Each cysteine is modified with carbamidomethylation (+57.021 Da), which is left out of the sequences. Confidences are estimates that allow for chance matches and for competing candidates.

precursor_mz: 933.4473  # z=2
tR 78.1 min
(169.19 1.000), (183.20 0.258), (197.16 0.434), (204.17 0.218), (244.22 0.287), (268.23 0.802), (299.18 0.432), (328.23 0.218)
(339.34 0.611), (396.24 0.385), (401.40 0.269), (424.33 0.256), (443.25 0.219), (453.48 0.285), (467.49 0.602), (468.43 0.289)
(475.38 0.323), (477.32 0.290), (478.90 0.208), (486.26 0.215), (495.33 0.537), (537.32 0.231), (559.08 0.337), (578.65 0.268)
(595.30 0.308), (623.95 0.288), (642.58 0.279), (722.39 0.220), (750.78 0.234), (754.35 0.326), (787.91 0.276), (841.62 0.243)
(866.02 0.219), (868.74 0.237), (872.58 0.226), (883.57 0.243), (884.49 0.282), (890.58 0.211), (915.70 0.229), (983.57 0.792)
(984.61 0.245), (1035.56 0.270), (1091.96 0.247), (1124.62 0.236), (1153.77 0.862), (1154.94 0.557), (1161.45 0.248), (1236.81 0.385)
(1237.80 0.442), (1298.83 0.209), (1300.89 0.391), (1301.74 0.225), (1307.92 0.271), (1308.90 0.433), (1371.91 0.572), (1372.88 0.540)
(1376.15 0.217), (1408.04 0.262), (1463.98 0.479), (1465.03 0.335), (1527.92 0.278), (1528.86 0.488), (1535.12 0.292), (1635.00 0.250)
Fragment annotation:
ion	m/z
y7	884.49
y8	983.57
y10	1153.77
y11	1300.89
y12	1371.91
y14	1527.92
b2	169.19
b3	268.23
b4	339.34
b5	396.24
b6	495.33
b10	883.57
b16	1528.86
b6-H2O	477.32
a6	467.49
y8 isotope	984.61
y10 isotope	1154.94
y11 isotope	1301.74
y12 isotope	1372.88
Candidate peptides:
1. APVAGVAM[+15.9949]GLVMEGDNYR	0.99
Mods: oxidation on M8
Chemical formula: C79H128N22O26S2
Calculated monoisotopic mass: 1864.8812 Da
Share of listed intensity explained: 43%
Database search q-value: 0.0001
Observed mass: 1864.880 Da
Order taken from the database: A1-P2, G9-L10, M12-N16, Y17-R18

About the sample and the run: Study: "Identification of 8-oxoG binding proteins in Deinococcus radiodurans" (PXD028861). The sample comes from Deinococcus radiodurans R1 = ATCC 13939 = DSM 20539. The sample: strain: R1 (ATCC 13939); material: whole-cell lysate; genotype: wild type; treatment: 8-oxoG-modified RNA bait; medium: TGY; time: harvested at OD600 0.8; extract: RNA affinity pull-down eluate. The digesting enzyme was trypsin. Spectra were acquired by HCD fragmentation. Fragment masses are of low resolution, good to about 0.5 m/z.